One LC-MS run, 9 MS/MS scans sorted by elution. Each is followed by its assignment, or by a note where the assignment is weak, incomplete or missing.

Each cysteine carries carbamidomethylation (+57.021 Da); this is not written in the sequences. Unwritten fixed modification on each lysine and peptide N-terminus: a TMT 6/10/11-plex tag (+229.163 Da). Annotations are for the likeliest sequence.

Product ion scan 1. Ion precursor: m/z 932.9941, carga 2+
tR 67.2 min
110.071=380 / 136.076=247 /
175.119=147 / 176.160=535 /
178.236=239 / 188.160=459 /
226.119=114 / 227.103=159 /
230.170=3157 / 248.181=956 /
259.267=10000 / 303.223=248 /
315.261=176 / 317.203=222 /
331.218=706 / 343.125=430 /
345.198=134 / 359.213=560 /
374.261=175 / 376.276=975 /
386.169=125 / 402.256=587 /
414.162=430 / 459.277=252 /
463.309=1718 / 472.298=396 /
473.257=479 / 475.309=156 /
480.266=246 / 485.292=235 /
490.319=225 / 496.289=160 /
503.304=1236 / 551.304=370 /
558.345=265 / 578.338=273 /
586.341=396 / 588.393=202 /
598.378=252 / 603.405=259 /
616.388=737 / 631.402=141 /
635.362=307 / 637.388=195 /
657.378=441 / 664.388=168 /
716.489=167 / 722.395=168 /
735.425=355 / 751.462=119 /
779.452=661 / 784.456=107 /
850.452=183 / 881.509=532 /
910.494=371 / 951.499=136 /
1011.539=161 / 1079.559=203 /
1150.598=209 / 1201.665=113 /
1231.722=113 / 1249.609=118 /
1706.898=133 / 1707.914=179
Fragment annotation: {"y1 +K": 376.276, "y2 +S": 463.309, "y3 +N[Deamidated]": 578.338, "y8": 1249.609, "b1 +T": 331.218, "b2 +A": 402.256, "b3 +T": 503.304, "b4 +I": 616.388, "b5 +Y": 779.452, "b6 +M": 910.494, "b7 +T": 1011.539, "b3-H2O": 485.292, "b4-H2O": 598.378, "a1": 303.223, "a2": 374.261, "a3": 475.309, "a4": 588.393, "Y immonium": 136.076, "cleaved tag": 230.170}
Hits: {"TATIYMTFEN[Deamidated]SK": 0.99}
Mods: deamidation on N10; Precursor mass error: +2.3 ppm; Bonds covered: 10 of 11; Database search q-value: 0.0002

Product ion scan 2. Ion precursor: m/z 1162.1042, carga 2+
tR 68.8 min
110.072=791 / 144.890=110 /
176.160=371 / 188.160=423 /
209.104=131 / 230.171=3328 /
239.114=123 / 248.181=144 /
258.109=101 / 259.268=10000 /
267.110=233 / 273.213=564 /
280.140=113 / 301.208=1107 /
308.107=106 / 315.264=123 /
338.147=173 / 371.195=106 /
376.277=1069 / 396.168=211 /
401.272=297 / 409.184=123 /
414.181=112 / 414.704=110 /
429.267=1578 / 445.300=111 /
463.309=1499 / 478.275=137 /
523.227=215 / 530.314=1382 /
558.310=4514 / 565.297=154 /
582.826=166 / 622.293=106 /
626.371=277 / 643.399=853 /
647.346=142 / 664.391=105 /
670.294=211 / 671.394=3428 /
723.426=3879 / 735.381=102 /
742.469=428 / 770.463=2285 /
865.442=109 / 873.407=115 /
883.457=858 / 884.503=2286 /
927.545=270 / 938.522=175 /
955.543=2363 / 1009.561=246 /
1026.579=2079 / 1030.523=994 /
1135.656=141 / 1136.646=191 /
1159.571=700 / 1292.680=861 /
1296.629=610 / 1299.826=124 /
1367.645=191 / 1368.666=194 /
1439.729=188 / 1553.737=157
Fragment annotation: {"y1 +K": 376.277, "y2 +S": 463.309, "y3 +Y": 626.371, "y4 +P": 723.426, "y5 +C": 883.457, "y6 +F": 1030.523, "y7 +E": 1159.571, "y8 +H": 1296.629, "b1 +A": 301.208, "b2 +Q": 429.267, "b3 +E": 558.310, "b4 +L": 671.394, "b5 +V": 770.463, "b6 +N": 884.503, "b7 +A": 955.543, "b8 +A": 1026.579, "b10 +HE": 1292.680, "y2-H2O": 445.300, "y5-H2O": 865.442, "b7-NH3": 938.522, "b8-NH3": 1009.561, "a1": 273.213, "a2": 401.272, "a3": 530.314, "a4": 643.399, "a5": 742.469, "a7": 927.545, "int AH": 209.104, "int HE-CO": 239.114, "int QE": 258.109, "int HE": 267.110, "int AAH": 280.140, "int FC": 308.107, "int AHE": 338.147, "int QEL": 371.195, "int HEF-H2O": 396.168, "int AAHE": 409.184, "int HEF": 414.181, "H immonium": 110.072, "cleaved tag": 230.171}
Hits: {"AQELVNAAHEFCPYSK via the M+1 peak": 0.99}
Mods: only the fixed ones; Bonds covered: 15 of 15; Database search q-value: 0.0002

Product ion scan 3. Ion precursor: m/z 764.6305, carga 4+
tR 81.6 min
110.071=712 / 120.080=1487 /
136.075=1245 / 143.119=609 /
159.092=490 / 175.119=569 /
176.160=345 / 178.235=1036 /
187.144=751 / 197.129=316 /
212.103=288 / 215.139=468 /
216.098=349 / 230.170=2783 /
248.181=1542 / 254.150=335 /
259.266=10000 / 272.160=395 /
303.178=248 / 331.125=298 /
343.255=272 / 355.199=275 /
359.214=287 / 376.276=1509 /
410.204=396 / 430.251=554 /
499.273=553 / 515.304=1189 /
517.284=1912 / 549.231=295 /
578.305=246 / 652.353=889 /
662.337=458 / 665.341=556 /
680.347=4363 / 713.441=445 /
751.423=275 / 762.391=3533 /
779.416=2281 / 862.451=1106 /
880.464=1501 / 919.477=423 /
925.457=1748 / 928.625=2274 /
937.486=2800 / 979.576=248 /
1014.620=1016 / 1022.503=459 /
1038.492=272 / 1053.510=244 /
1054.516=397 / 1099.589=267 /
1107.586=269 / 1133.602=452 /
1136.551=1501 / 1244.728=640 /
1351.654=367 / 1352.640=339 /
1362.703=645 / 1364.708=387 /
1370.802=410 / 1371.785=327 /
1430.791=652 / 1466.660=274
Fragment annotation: {"b1 +E": 359.214, "b2 +A": 430.251, "b3 +S": 517.284, "b4 +Y": 680.347, "b5 +V": 779.416, "b6 +T": 880.464, "b7 +G": 937.486, "b3-H2O": 499.273, "b4-H2O": 662.337, "b6-H2O": 862.451, "b7-H2O": 919.477, "b9-H2O": 1133.602, "a4": 652.353, "a5": 751.423, "int TGI-H2O": 254.150, "int TGI": 272.160, "F immonium": 120.080, "Y immonium": 136.075, "cleaved tag": 230.170}
Hits: {"EASYVTGITLFADGGMTQYPSFQAGRG via the M+2 peak": 0.80, "EASYVTGITLFADGGM[Oxidation]TLYPSFQAGRG via the M+1 peak": 0.05}

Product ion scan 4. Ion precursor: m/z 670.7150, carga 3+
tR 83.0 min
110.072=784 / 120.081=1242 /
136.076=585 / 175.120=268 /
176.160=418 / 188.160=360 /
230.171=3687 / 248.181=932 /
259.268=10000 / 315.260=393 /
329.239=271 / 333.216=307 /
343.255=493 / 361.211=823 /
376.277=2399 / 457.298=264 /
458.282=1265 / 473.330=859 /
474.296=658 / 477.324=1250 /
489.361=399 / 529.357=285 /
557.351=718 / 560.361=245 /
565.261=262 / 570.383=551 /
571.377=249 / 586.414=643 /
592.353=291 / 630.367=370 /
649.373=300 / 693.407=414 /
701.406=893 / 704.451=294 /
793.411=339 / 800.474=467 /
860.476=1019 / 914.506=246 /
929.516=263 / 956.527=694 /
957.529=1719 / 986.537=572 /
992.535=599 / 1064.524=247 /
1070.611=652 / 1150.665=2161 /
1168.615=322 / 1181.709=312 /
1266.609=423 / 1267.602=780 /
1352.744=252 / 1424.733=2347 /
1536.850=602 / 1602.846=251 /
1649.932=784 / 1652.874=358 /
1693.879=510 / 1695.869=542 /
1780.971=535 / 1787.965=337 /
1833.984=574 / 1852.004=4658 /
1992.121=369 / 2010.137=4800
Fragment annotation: {"y1 +K": 376.277, "y2 +P": 473.330, "y3 +L": 586.414, "y8": 1150.665, "y12": 1536.850, "y13 +I": 1649.932, "b1 +M": 361.211, "b2 +I": 474.296, "b6": 860.476, "b11": 1424.733, "a1": 333.216, "parent": 2010.137, "cleaved tag": 230.171}
Hits: {"MIITGDVSQIDLPK and a sodium ion in place of a proton (+21.982 Da), position not fixed by the fragments": 0.40, "something unlisted": 0.60}

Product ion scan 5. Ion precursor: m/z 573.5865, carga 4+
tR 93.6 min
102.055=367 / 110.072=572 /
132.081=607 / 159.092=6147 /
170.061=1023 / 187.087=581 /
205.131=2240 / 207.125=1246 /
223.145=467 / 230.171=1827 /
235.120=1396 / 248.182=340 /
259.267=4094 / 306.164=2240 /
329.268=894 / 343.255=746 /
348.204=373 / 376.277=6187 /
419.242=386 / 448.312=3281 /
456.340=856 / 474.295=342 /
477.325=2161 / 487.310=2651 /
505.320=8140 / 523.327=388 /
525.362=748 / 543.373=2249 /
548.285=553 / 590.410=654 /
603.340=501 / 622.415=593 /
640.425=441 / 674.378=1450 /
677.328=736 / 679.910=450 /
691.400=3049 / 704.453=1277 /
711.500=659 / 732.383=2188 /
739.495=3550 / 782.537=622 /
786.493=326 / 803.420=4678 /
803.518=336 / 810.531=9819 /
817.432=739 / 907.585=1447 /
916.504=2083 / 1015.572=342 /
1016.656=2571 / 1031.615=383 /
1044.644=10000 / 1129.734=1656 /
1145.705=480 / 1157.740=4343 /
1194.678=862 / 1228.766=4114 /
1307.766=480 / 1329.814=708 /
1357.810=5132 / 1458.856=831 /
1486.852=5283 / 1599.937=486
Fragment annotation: {"y1 +K": 376.277, "y2 +E": 505.320, "y3 +W": 691.400, "b1 +L": 343.255, "b2 +L": 456.340, "b3 +S": 543.373, "b4 +P": 640.425, "b5 +V": 739.495, "b6 +A": 810.531, "b7 +P": 907.585, "b8 +H": 1044.644, "b10 +LA": 1228.766, "b11 +E": 1357.810, "b12 +E": 1486.852, "b13 +L": 1599.937, "y2-H2O": 487.310, "y3-NH3": 674.378, "y5-NH3": 916.504, "b3-H2O": 525.362, "b4-H2O": 622.415, "a5": 711.500, "a6": 782.537, "a8": 1016.656, "a11": 1329.814, "a12": 1458.856, "int PH-CO": 207.125, "int PH": 235.120, "int PHL": 348.204, "int APHL": 419.242, "int PHLAE": 548.285, "int PHLAEE": 677.328, "E immonium": 102.055, "H immonium": 110.072, "W immonium": 159.092, "cleaved tag": 230.171}
Hits: {"LLSPVAPHLAEELWEK via the M+1 peak": 0.99}
Mods: only the fixed ones; Bonds covered: 14 of 15; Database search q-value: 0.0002

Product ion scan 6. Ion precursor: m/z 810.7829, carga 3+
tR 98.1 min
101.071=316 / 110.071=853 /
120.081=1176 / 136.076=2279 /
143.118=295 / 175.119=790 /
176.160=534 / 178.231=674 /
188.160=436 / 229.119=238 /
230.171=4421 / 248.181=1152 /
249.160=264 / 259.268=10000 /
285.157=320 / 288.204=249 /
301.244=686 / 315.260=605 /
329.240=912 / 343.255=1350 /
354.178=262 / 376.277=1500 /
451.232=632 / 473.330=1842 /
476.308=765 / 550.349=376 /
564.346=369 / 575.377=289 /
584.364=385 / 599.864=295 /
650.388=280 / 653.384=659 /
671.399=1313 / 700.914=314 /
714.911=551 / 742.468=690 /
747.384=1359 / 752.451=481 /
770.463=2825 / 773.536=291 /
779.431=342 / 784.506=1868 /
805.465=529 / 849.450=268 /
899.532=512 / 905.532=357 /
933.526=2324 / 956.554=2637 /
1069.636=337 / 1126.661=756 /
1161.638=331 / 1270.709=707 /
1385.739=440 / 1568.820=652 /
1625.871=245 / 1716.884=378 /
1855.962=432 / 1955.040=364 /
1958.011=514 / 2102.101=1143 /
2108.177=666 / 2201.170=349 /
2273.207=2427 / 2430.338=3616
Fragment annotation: {"y1 +K": 376.277, "y2 +P": 473.330, "y12": 1625.871, "y14 +TE": 1855.962, "y15 +V": 1955.040, "y16 +F": 2102.101, "b1 +V": 329.240, "b2 +F": 476.308, "b3 +V": 575.377, "b5 +TE": 805.465, "b12": 1568.820, "b15 +FLE": 1958.011, "y3-H2O": 584.364, "a1": 301.244, "parent": 2430.338, "Q immonium": 101.071, "F immonium": 120.081, "cleaved tag": 230.171}
Hits: {"VFVTEVQAESVQFLEPK with a sodium ion in place of a proton (+21.982 Da) (unlocalised)": 0.40, "something unlisted": 0.60}

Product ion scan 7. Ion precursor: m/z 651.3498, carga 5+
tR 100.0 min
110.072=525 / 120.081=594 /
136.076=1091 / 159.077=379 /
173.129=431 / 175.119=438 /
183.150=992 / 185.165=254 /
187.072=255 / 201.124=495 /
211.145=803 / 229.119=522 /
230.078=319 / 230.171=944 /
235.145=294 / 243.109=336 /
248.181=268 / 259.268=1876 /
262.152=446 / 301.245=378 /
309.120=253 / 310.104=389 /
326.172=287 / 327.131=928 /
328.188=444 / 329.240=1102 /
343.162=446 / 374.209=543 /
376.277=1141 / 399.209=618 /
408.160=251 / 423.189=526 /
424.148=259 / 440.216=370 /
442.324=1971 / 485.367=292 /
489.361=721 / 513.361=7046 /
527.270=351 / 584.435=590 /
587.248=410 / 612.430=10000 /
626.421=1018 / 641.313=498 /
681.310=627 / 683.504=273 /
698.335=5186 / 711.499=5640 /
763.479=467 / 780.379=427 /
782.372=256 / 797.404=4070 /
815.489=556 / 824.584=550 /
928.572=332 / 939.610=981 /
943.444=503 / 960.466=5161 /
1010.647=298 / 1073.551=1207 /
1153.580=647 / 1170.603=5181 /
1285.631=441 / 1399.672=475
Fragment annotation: {"y1 +R": 175.119, "y2 +S": 262.152, "y3 +H": 399.209, "y4 +Q": 527.270, "y5 +N": 641.313, "y6 +G": 698.335, "y7 +V": 797.404, "y8 +Y": 960.466, "y9 +L": 1073.551, "y10 +P": 1170.603, "y11 +D": 1285.631, "y12 +N": 1399.672, "b1 +V": 329.240, "b2 +L": 442.324, "b3 +A": 513.361, "b4 +V": 612.430, "b5 +V": 711.499, "b6 +L": 824.584, "b7 +D": 939.610, "b8 +A": 1010.647, "y6-NH3": 681.310, "y7-NH3": 780.379, "y8-NH3": 943.444, "y10-NH3": 1153.580, "a1": 301.245, "a3": 485.367, "a4": 584.435, "a5": 683.504, "int GT": 159.077, "int SL-CO": 173.129, "int PL-CO": 183.150, "int DA": 187.072, "int SL": 201.124, "int PL": 211.145, "int LD": 229.119, "int ND": 230.078, "int NQ": 243.109, "int DPL": 326.172, "int NDP": 327.131, "int VLD": 328.188, "int LND": 343.162, "int PLY": 374.209, "int LNDP": 440.216, "H immonium": 110.072, "Y immonium": 136.076, "cleaved tag": 230.171}
Hits: {"VLAVVLDAGTNQESLLNDPLYVGNQHSR via the M+1 peak": 0.85, "VLAVVLDAGTN[Deamidated]QESLLNDPLYVGNQHSR": 0.10}
Mods: only the fixed ones; Bonds covered: 20 of 27; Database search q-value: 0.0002

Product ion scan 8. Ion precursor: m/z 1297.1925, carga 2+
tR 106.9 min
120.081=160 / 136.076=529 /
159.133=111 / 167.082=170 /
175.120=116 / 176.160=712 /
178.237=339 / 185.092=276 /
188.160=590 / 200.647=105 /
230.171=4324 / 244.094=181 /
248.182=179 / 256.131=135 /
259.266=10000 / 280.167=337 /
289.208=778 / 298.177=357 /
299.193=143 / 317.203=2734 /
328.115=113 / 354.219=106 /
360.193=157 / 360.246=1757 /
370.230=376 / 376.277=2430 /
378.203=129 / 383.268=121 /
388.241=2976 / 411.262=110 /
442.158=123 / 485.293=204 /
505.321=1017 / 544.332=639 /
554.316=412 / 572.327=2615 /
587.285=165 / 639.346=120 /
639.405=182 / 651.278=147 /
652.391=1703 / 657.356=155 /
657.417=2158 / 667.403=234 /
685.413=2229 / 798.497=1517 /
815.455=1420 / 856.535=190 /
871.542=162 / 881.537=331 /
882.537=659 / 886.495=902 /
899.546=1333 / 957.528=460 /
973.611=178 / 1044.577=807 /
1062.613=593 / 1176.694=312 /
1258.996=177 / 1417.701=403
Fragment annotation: {"y1 +K": 376.277, "y2 +E": 505.321, "y3 +F": 652.391, "y4 +Y": 815.455, "y5 +A": 886.495, "y6 +A": 957.528, "b1 +S": 317.203, "b2 +A": 388.241, "b3 +P": 485.293, "b4 +S": 572.327, "b5 +I": 685.413, "b6 +L": 798.497, "b7 +T": 899.546, "b8 +Y": 1062.613, "b2-H2O": 370.230, "b4-H2O": 554.316, "b5-H2O": 667.403, "b7-H2O": 881.537, "a1": 289.208, "a2": 360.246, "a4": 544.332, "a5": 657.417, "int PS-H2O": 167.082, "int PS": 185.092, "int NE": 244.094, "int APS": 256.131, "int PSI-H2O": 280.167, "int PSI": 298.177, "int LTY-H2O": 360.193, "int LTY": 378.203, "int PSIL": 411.262, "F immonium": 120.081, "Y immonium": 136.076, "cleaved tag": 230.171, "b7-H2O iso1": 882.537}
Hits: {"SAPSILTYLNEESAAYFEK via the M+2 peak": 0.98}
Mods: only the fixed ones; Bonds covered: 14 of 18; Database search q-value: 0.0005

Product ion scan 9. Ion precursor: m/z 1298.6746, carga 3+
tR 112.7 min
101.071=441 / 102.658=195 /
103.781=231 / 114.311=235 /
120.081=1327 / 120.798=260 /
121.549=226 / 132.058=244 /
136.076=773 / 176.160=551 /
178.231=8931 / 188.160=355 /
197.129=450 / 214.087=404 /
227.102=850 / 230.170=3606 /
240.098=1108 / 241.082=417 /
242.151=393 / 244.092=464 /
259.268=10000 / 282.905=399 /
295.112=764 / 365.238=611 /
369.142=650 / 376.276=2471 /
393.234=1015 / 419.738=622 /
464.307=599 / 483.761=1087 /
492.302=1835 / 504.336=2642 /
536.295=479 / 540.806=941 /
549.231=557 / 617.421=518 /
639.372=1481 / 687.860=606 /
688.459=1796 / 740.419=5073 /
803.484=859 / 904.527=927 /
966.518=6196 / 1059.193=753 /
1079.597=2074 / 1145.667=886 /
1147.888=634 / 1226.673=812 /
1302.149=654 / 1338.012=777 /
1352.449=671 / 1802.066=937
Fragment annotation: {"y1 +K": 376.276, "y2 +Q": 504.336, "y3 +I": 617.421, "y4 +A": 688.459, "y5 +D": 803.484, "y6 +T": 904.527, "y8 +QL": 1145.667, "b1 +Y": 393.234, "b2 +V": 492.302, "b3 +F": 639.372, "b4 +T": 740.419, "b6 +PE": 966.518, "b7 +I": 1079.597, "b8 +F": 1226.673, "a1": 365.238, "a2": 464.307, "int PE": 227.102, "int IQ": 242.151, "int GGE": 244.092, "int FM[Oxidation]": 295.112, "Q immonium": 101.071, "F immonium": 120.081, "Y immonium": 136.076, "cleaved tag": 230.170}
Hits: {"YVFTPEIFM[Oxidation]YLEEQQVGAGGEIQLTDAIQK via the M+2 peak": 0.70, "YVFTPEIFM[Oxidation]YLEEQQ[Deamidated]VGAGGEIQLTDAIQK via the M+1 peak": 0.10, "YVFTPEIFM[Oxidation]YLEEQ[Deamidated]QVGAGGEIQLTDAIQK via the M+1 peak": 0.10}

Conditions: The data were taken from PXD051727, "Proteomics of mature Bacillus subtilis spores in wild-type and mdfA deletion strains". The biological material was derived from Bacillus subtilis PY79. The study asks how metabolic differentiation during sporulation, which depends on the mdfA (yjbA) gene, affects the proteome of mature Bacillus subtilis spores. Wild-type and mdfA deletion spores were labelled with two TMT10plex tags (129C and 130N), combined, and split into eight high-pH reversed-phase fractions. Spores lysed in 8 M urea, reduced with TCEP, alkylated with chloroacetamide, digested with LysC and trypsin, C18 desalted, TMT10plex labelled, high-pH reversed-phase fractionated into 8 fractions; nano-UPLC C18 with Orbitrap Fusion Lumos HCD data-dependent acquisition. Experimental condition: strain: PY79; material: mature spores; extract: high pH reversed-phase peptide fraction; fraction: 5. Proteins were digested with trypsin.